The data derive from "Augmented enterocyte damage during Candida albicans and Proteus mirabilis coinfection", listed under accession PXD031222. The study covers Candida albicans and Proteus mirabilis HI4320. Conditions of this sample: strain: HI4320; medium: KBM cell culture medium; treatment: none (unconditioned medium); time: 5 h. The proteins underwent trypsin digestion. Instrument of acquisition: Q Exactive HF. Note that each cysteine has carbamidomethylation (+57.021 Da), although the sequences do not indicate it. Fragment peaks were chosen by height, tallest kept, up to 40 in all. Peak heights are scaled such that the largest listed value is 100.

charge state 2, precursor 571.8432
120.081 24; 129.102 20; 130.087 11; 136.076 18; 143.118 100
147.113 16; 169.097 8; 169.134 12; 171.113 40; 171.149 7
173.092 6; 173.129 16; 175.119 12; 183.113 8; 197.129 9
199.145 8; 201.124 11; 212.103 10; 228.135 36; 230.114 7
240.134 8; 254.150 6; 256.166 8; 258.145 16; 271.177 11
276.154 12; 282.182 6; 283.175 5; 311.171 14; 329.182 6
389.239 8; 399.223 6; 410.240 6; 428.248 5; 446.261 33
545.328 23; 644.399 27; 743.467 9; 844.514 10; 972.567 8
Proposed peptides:
  GLGATVVVGLEK, 0.99
Mods: none
Formula: C51H91N13O16
Calculated mass: 1141.6707 Da
Precursor mass error: +1.0 ppm
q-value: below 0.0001
Protein: Urease accessory protein UreE (ureE, P17090)
Position in protein: 127-138
Protein's organism: Proteus mirabilis
Peak identities: {"129.102": "y_1-H2O+", "130.087": "y_1-NH3+", "143.118": "a_2+", "147.113": "y_1+", "171.113": "b_2+", "171.149": "int(VV-CO)", "173.092": "int(AT)", "173.129": "int(TV-CO)", "183.113": "int(TV-H2O)", "199.145": "int(VV)", "201.124": "int(TV)", "212.103": "int(GAT-H2O)", "228.135": "b_3+", "230.114": "int(GAT)", "256.166": "int(VVG)", "258.145": "y_2-H2O+", "276.154": "y_2+", "329.182": "int(GATV)", "389.239": "y_3+", "399.223": "int(VGLE)", "428.248": "y_4-H2O+", "446.261": "y_4+", "545.328": "y_5+", "644.399": "y_6+", "743.467": "y_7+", "844.514": "y_8+", "972.567": "y_10+"}